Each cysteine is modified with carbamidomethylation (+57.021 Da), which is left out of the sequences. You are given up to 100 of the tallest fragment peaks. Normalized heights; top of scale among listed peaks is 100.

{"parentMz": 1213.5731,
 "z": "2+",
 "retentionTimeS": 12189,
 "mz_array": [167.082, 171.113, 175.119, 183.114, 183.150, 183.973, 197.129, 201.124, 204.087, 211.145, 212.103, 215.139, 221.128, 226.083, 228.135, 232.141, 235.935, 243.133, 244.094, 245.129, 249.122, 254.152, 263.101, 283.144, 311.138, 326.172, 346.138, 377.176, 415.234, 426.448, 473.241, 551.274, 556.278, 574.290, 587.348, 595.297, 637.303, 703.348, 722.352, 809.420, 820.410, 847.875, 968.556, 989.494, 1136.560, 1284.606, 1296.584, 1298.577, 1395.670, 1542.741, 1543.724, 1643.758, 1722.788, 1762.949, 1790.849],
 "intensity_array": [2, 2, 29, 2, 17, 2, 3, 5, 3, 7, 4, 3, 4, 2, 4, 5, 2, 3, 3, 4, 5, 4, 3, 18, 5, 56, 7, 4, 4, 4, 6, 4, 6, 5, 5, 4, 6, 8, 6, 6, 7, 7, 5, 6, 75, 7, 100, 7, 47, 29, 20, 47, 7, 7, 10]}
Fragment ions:
- y11, 1296.584
- y10, 1136.560
- int. PLD, 326.172
- y14, 1643.758
- y12, 1395.670
- y13, 1542.741
- y1, 175.119
- a2, 283.144
- int. PL-CO, 183.150
- y15, 1790.849
- int. PL, 211.145
- int. PLDF, 473.241
- y7, 809.420
- b2, 311.138
- int. PLDFT, 574.290
- int. FT, 249.122
- y3, 377.176
- int. FT-CO, 221.128
- int. DF, 263.101
- int. EL, 243.133
- int. LT-H2O, 197.129
- int. LT, 215.139
Leading candidate: FYPLDFTFVCPTELTAFSDR
Estimated probability: 0.99
Modifications: only the fixed ones; Chemical formula: C114H160N24O33S; Precursor mass error: +0.7 ppm; Matched intensity: 74%; Bond coverage: 10 of 19; Measured neutral mass: 2425.132 Da; Termini: one end was not made by the enzyme

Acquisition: The sample analysed here came from Schistosoma mansoni. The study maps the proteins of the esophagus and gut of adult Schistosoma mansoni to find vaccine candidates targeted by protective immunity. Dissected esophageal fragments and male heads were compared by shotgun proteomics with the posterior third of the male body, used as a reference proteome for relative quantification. The sample: material: male head; time: adult, 45 days after mouse infection; sex: male. The digesting enzyme was trypsin.